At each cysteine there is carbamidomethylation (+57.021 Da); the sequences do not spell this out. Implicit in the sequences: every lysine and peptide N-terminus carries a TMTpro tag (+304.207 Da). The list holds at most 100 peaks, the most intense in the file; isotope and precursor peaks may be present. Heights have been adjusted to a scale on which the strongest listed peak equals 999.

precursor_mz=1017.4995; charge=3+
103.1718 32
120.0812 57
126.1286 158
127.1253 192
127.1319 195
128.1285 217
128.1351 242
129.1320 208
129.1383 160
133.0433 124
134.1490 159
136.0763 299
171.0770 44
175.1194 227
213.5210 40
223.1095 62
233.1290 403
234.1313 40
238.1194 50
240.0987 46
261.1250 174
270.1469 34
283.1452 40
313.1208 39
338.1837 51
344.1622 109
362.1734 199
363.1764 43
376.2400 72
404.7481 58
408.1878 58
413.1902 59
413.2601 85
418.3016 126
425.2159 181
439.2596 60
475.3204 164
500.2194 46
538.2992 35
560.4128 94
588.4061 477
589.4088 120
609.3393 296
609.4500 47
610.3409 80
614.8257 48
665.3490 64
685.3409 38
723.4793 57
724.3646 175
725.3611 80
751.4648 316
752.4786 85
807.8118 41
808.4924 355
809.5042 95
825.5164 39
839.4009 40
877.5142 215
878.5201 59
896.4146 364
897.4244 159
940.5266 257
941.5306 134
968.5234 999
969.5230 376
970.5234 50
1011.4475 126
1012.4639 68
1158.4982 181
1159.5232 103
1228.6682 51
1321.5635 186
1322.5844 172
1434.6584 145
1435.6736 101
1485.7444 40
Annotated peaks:
175.1194 y1 +R
338.1837 y2 +Y
425.2159 y3 +S
538.2992 y4 +I
609.3393 y5 +A
724.3646 y6 +D
839.4009 y7 +D
896.4146 y8 +G
1011.4475 y9 +D
1158.4982 y10 +F
1321.5635 y11 +Y
1434.6584 y12 +L
418.3016 b1 +L
475.3204 b2 +G
588.4061 b3 +I
751.4648 b4 +Y
808.4924 b5 +G
968.5234 b6 +C
408.1878 y3-NH3
1485.7444 b11-H2O
560.4128 a3
723.4793 a4
940.5266 a6
233.1290 internal-PY-CO
261.1250 internal-PY
344.1622 internal-PYT-H2O
362.1734 internal-PYT
120.0812 imm. F
133.0433 imm. C(cam)
136.0763 imm. Y
126.1286 tag reporter
127.1253 tag reporter
127.1319 tag reporter
128.1285 tag reporter
128.1351 tag reporter
129.1320 tag reporter
129.1383 tag reporter
134.1490 tag reporter
234.1313 internal-PY-CO isotope
363.1764 internal-PYT isotope
589.4088 b3 isotope
610.3409 y5 isotope
897.4244 y8 isotope
941.5306 a6 isotope
969.5230 b6 isotope
970.5234 b6 2nd isotope
1435.6736 y12 isotope
Leading candidate: LGIYGCPYTSSILYFDGDDAISYR
Reliability: 0.99
Modifications: only the fixed ones; Formula: C133[13C]7H205N29[15N]2O43S; Error: +2.1 ppm; Matched intensity: 82%; Backbone bonds with an ion: 18 of 23; Protein match: Contactin-associated protein 1 (Cntnap1, O54991); Species: Mus musculus; Precursor neutral mass: 3049.477 Da

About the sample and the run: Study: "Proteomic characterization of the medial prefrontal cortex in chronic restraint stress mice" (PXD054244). Origin (species): Mus musculus. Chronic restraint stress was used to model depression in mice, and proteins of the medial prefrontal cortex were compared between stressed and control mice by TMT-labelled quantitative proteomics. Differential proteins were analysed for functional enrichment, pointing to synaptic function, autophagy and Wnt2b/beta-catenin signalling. The sample: material: medial prefrontal cortex. Protease for the digest: trypsin. The instrument was Orbitrap Fusion Lumos.